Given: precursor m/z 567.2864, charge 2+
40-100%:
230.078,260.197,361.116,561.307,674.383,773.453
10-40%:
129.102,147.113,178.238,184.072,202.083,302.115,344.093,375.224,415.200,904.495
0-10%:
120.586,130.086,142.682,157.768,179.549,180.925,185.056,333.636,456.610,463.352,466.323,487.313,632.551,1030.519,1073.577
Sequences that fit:
* NDMVIWDLK (confidence 99%)
Mods: none; Molecular formula: C51H80N12O15S; Error: -0.4 ppm; Intensity explained: 82%; Neutral mass: 1132.558 Da
Assignments: 129.102 -> y1-H2O; 130.086 -> y1-NH3; 147.113 -> y1; 202.083 -> a2; 230.078 -> b2; 260.197 -> y2; 302.115 -> int(WD); 344.093 -> b3-NH3; 361.116 -> b3; 375.224 -> y3; 415.200 -> int(IWD); 561.307 -> y4; 674.383 -> y5; 773.453 -> y6; 904.495 -> y7

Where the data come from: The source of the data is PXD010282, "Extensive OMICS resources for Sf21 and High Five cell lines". The study's record names Spodoptera frugiperda and Trichoplusia ni. The sample: strain: High Five; material: cells; extract: tryptic peptides, high pH reversed-phase prefractionated; method: MaxQuant Andromeda peak list, HCD FTMS. Proteins were cut into peptides with trypsin. Fragments with a clear isotope pattern were recalculated as singly charged ions.